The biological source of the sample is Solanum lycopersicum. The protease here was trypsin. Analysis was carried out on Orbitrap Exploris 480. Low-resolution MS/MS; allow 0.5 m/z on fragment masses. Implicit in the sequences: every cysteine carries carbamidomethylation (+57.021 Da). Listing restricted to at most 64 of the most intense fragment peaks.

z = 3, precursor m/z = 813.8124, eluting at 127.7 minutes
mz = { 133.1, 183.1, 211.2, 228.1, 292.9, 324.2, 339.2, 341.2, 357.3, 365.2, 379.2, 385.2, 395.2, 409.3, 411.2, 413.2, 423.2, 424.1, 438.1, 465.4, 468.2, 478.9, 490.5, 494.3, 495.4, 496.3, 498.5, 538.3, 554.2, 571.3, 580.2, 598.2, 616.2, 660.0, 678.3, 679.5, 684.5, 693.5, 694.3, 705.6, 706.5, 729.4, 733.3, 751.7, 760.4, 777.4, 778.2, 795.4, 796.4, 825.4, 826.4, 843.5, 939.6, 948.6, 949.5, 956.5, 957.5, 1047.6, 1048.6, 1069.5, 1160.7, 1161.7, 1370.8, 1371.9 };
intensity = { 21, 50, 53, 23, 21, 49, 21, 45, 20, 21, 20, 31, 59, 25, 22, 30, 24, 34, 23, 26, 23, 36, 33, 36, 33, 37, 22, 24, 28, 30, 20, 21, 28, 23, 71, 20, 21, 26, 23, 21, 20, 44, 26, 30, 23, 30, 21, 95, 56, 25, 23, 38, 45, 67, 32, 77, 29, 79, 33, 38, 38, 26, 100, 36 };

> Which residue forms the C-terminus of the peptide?
The residue is lysine (K).

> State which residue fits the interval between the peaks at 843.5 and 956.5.
The gap comes to 113.0. The residue that fits is leucine or isoleucine (L/I), residue mass 113.1.

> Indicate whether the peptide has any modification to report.
No reportable modification.

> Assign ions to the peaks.
b7(2+) (365.2); y3 (395.2); b6-H2O (598.2); b6 (616.2); y6 (678.3); y6 isotope (679.5); b7 (729.4); y7-NH3 (760.4); y7 (777.4); b8-H2O (825.4); b8 (843.5); y9 (948.6); y9 isotope (949.5); b9 (956.5); b9 isotope (957.5); y10 (1047.6); y10 isotope (1048.6); b10 (1069.5); y11 (1160.7); y11 isotope (1161.7); y13 (1370.8); y13 isotope (1371.9)

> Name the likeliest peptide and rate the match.
1) TGNETILNLIPLLVGNVGLIFTK (very high, 99%)

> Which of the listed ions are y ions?
y3, y6, y7, y9, y10, y11 and y13.

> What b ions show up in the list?
b6, b7, b8, b9 and b10.

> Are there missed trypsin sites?
Missed sites: 0.

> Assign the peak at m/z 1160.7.
That peak, m/z 1160.7, is y11: the last 11 residues (LVGNVGLIFTK), charge 1+.